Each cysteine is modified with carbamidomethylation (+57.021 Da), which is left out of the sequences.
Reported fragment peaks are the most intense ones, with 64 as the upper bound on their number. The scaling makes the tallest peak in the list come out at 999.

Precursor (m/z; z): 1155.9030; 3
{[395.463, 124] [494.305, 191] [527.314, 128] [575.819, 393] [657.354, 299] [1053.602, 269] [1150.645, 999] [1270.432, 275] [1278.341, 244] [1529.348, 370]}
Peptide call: TIQFVDWCPTGFKCGINYQPPTVVPGGDLAK
Confidence: low
Neutral mass: 3464.687 Da
Matched peaks: 575.819 y(12)++; 657.354 y(7); 1053.602 y(11); 1150.645 y(12)

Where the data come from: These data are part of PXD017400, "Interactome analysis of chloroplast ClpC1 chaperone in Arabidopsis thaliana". The origin of the sample is Arabidopsis thaliana. The sample: material: rosette leaf, StrepTactin affinity eluate. Enzymatic digestion was performed using trypsin. Which instrument? Q Exactive.